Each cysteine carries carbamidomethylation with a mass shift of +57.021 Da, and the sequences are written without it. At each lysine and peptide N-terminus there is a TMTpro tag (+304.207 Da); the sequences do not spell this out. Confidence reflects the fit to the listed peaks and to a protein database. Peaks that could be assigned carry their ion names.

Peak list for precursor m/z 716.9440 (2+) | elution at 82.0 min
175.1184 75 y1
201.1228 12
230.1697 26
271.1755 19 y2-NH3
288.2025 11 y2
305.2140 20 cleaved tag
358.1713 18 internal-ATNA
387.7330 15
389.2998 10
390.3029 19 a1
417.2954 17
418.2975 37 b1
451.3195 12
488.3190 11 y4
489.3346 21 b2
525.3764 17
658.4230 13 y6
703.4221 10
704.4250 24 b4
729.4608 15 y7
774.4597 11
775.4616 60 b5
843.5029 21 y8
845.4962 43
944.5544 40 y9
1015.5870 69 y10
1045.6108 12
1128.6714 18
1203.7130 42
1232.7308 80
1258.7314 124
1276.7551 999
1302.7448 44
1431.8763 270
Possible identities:
1) LATNAAVTVLR	0.99
Formula: C57[13C]7H114N16[15N]2O18; Monoisotopic mass: 1431.8734 Da; Error: +0.0 ppm; Intensity explained: 21%; Cleavages seen: 8 of 10; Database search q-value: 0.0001; Residues whose order the peaks leave open: A6-V7, T8-V9

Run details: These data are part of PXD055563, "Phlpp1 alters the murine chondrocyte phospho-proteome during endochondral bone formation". Organism(s): Mus musculus. Sample details: material: chondrocytes; extract: total protein (unenriched); fraction: 12. Proteins were proteolysed with trypsin. Instrument used: Orbitrap Fusion Lumos.